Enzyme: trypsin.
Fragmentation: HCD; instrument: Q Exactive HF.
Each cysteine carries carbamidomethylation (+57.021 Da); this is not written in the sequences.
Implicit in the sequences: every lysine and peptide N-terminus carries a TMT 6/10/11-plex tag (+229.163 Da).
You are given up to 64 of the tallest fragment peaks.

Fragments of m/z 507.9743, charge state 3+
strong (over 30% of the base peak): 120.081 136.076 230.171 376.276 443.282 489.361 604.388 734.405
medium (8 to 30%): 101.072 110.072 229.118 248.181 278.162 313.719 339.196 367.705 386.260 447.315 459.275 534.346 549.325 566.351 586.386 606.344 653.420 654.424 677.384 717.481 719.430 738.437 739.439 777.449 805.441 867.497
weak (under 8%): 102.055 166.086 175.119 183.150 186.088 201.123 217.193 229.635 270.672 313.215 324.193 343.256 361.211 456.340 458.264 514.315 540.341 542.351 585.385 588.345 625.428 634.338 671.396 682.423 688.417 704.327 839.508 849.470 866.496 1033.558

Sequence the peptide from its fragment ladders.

A neutral mass of 1520.901 Da follows from the precursor at m/z 507.9743 with charge 3+.

y ladder, read from the C-terminal end, beginning with water plus a proton (19.018):
y1 376.276: +357.258 = K(+229.16)
y2 489.361: +113.085 = L/I
y3 604.388: +115.027 = D
Remaining mass between the last y ion and MH+: 917.52 = an open gap

Series: b; read from: N-terminus; start: a proton (1.007):
b? 386.260: +385.253 = perhaps R, or G + V, after taking off the terminal +229.16 (order unknown)
b? 549.325: +163.065 = Y
b? 677.384: +128.059 = Q
b? 734.405: +57.021 = G
b? 805.441: +71.036 = A
b? 1033.558: +228.117 = perhaps D + L/I, or E + V (order unknown)
Last b ion to whole peptide (MH+, less water): 470.34 = perhaps K(+229.16) + L/I (order unknown)

Across the two ladders, b 805.441 to the complement of y 604.388: 113.09 = L/I

Sequence with mass gaps: <385.253>YQGALDLK. Read L as L or I.

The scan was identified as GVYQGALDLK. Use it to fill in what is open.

385.253 = [TMT6plex]-GV (calculated 385.253)
Peptide mass: 1520.897 Da (calculated).

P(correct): 99%
Marked peaks: y1 (376.276), y2 (489.361), y3 (604.388), b2 (386.260), b3 (549.325), b4 (677.384), b5 (734.405), b6 (805.441), b8 (1033.558), a6 (777.449), int QG (186.088), int LD-CO (201.123), int LD (229.118), immonium Q (101.072), immonium Y (136.076), intact tag (230.171)
Probably mixed in: VNPIQGFSAK (3+), giving b2 (443.282), y2 (447.315), y3 (534.346), b4 (653.420), y5 (738.437), y6 (866.496)